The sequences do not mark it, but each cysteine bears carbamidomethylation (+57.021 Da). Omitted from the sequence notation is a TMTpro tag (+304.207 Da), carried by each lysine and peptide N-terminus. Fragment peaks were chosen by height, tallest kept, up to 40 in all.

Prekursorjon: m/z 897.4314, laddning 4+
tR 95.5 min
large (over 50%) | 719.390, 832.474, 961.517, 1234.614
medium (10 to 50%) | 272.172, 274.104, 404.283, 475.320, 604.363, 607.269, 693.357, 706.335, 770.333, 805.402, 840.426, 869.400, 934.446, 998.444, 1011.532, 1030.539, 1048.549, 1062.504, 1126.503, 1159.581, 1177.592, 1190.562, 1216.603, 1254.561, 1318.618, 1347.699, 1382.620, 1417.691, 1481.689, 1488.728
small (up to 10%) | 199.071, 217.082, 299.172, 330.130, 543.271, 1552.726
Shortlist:
* VAEDLESEGLMAEEVQAVQQQEVYGMM[Oxidation]PR | 0.60
* VAEDLESEGLMAEEVQAVQQQEVYGM[Oxidation]MPR | 0.40
Positional isomers that this scan does not fully resolve.
Measured neutral mass: 3585.696 Da
Assignments, assuming the first: internal ES-H2O 199.071 | internal ES 217.082 | y2 272.172 | internal SEG 274.104 | internal VQA 299.172 | internal AEE 330.130 | b1 404.283 | b2 475.320 | y5-CH4SO 543.271 | b3 604.363 | y5 607.269 | y6-CH4SO 706.335 | b4 719.390 | y6 770.333 | y7-CH4SO 805.402 | b5 832.474 | y7 869.400 | y8-CH4SO 934.446 | b6 961.517 | y8 998.444 | b7-H2O 1030.539 | b7 1048.549 | y9-CH4SO 1062.504 | y9 1126.503 | b8-H2O 1159.581 | b8 1177.592 | y10-CH4SO 1190.562 | b9-H2O 1216.603 | b9 1234.614 | y10 1254.561 | y11-CH4SO 1318.618 | b10 1347.699 | y11 1382.620 | y12-CH4SO 1417.691 | y12 1481.689 | y13-CH4SO 1488.728 | y13 1552.726

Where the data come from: Organism: Rattus norvegicus. Conditions of this sample: material: hippocampus; time: young adult (8 weeks old at start); tmt mix: ethanol gavage and water gavage rats; fraction: 10. Protease: trypsin. Acquisition was done on Q Exactive HF.